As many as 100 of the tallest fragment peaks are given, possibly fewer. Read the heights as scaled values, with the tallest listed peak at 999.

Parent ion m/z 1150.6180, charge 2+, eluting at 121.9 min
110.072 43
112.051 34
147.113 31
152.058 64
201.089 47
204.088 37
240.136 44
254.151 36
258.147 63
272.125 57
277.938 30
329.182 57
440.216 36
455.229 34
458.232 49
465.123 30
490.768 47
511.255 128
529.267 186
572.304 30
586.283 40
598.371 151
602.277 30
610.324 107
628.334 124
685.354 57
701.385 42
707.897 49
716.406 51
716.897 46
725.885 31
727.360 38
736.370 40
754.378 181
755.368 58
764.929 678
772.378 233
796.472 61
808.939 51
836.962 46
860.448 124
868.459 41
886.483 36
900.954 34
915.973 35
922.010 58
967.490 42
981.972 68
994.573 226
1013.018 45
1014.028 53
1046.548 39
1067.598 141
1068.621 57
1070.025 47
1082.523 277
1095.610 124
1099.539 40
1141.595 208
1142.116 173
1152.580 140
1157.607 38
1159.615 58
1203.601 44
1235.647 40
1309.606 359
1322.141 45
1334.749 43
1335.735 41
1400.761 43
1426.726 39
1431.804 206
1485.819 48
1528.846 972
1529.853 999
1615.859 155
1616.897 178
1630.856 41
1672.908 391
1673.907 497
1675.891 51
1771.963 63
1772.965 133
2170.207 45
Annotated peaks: y1 at 147.113, int AE at 201.089, b3-H2O at 240.136, b3 at 258.147, int AEA at 272.125, b4 at 329.182, b5-H2O at 440.216, b5 at 458.232, b6-H2O at 511.255, b6 at 529.267, y5 at 598.371, b7-H2O at 610.324, b7 at 628.334, b8 at 685.354, y14-NH3^2 at 707.897, y14^2 at 716.406, b9-H2O at 754.378, y15^2 at 764.929, b9 at 772.378, y7 at 796.472, y17^2 at 836.962, y18^2 at 886.483, y19^2 at 922.010, y9 at 994.573, y10 at 1095.610, p-NH3^2 at 1142.116, y13 at 1334.749, y14 at 1431.804, y15 at 1528.846, y15 M+1 at 1529.853, y17 at 1672.908, y17 M+1 at 1673.907, y18 at 1771.963, y18 M+1 at 1772.965
What it could be:
#1 GSLAEAVGSPPPAATPTPTPPTRK - 0.99
Mods: none
Mass error: +1.8 ppm
Explained intensity: 65%
Cleavages seen: 14 of 23
Protein's organism: Homo sapiens
Neutral mass: 2299.221 Da

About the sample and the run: Biological source: Homo sapiens. Experimental condition: material: cells; extract: HLA class I bound peptides (immunoprecipitation); fraction: SCX fraction 2. Method used for fragmentation: HCD.